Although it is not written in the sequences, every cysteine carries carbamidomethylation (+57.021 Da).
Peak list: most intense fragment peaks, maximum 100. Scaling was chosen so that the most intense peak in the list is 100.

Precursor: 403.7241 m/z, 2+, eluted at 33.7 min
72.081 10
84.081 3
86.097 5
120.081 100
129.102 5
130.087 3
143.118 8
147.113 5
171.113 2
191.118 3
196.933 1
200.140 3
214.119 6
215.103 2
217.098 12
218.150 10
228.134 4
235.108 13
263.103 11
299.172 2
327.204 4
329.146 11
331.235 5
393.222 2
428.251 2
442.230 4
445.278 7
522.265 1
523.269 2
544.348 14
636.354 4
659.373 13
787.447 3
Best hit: FDVNLAK
Confidence: very strong, 99%
Competing matches: nothing close
Mods: none
Elemental formula: C37H59N9O11
Precursor error: +0.3 ppm
Backbone bonds with an ion: 6 of 6
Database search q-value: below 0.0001
Taxon: Sordaria macrospora
Residues whose order the peaks leave open: none
Peak annotations: 147.11 [y1], 218.15 [y2], 331.24 [y3], 445.28 [y4], 544.35 [y5], 659.37 [y6], 263.10 [b2], 129.10 [y1-18], 130.09 [y1-17], 200.14 [y2-18], 428.25 [y4-17], 235.11 [a2], 214.12 [VN internal], 215.10 [DV internal], 228.13 [NL internal], 299.17 [NLA internal], 327.20 [VNL internal], 329.15 [DVN internal], 442.23 [DVNL internal], 72.08 [immonium V], 84.08 [immonium K-17], 86.10 [immonium L/I], 120.08 [immonium F]

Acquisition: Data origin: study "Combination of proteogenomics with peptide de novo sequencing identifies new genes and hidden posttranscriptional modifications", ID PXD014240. Sampled organism(s): Sordaria macrospora. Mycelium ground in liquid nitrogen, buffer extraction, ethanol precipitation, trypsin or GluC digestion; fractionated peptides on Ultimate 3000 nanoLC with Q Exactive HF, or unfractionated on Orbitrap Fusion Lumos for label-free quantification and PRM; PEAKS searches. Experimental condition: strain: R19027 (wild type); genotype: wild type; genome: PRJNA391581; material: mycelium; time: 7 days; medium: BMM liquid medium; method: trypsin digestion, pH 8. Protein cleavage by trypsin.